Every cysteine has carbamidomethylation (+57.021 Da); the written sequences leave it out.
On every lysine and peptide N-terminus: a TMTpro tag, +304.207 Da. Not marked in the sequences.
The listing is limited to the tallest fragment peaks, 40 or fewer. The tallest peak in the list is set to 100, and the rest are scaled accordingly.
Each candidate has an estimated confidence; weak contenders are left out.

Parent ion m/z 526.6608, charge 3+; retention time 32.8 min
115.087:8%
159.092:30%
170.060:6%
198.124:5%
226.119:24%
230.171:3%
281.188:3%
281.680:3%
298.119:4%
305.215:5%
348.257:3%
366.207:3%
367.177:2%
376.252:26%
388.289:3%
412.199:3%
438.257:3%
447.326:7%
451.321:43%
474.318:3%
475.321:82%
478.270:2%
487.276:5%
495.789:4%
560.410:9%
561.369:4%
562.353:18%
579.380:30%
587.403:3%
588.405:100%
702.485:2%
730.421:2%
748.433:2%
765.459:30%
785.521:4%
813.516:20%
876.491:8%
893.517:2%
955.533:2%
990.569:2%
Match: AVIPQWQK
Estimated confidence: 0.99
Modified residues: only the fixed ones
Formula: C62[13C]14H122N14[15N]4O17
Precursor mass error: +1.2 ppm
Intensity explained: 90%
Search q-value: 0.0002
Protein match: Alanine--tRNA ligase, cytoplasmic (Aars1, Q8BGQ7)
Residues: 805-812
Species: Mus musculus
Peak annotations:
- 451.321: y1
- 579.380: y2
- 765.459: y3
- 893.517: y4
- 990.569: y5
- 495.789: y5(2+)
- 376.252: b1
- 475.321: b2
- 588.405: b3
- 813.516: b5
- 561.369: y2-H2O
- 562.353: y2-NH3
- 281.680: y2-NH3(2+)
- 748.433: y3-NH3
- 876.491: y4-NH3
- 487.276: y5-NH3(2+)
- 348.257: a1
- 447.326: a2
- 560.410: a3
- 785.521: a5
- 198.124: int. PQ-CO
- 226.119: int. PQ
- 412.199: int. PQW
- 159.092: imm(W)
- 305.215: whole tag

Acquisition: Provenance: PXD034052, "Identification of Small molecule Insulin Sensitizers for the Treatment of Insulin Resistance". Species of origin: Mus musculus. The sample: multiplex: pooled TMTpro-16plex channels of mixed experimental conditions. Proteolytic enzyme: trypsin. Acquired on Orbitrap Eclipse with HCD.